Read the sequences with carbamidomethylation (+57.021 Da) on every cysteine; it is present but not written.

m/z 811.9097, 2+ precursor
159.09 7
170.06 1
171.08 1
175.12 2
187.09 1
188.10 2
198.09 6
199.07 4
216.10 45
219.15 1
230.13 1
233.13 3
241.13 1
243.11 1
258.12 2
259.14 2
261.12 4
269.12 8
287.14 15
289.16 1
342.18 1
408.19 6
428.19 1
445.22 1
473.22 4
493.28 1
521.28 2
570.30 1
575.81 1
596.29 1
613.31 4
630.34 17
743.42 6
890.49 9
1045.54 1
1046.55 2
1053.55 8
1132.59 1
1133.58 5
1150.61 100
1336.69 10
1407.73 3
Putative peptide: NTAWPYFLPMLNR
Confidence: confident, 99%
PTMs: none
Theoretical neutral mass: 1621.8075 Da
Neutral mass: 1621.805 Da
Residues the ladder does not order: N1-T2, P9-L11
Labelled peaks:
159.09  Imm-W
175.12  y1
188.10  a2
198.09  b2-18
199.07  b2-17
216.10  b2
230.13  internal-AW-28
233.13  internal-PY-28
258.12  internal-AW
259.14  a3
261.12  internal-PY
269.12  b3-18
287.14  b3
289.16  y2
342.18  internal-LPM
408.19  internal-PYF
445.22  a4
473.22  b4
521.28  internal-PYFL
575.81  y9^2
613.31  y5-17
630.34  y5
743.42  y6
890.49  y7
1053.55  y8
1133.58  y9-17
1150.61  y9
1336.69  y10
1407.73  y11

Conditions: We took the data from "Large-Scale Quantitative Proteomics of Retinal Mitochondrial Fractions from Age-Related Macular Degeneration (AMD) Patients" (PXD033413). Sample origin: Homo sapiens. The sample: material: retinal pigment epithelium, organelle-enriched fraction; clinical group: early AMD (Minnesota Grading System stage 2). Cleaved with trypsin. Measurements were performed with Orbitrap Fusion Lumos as the instrument.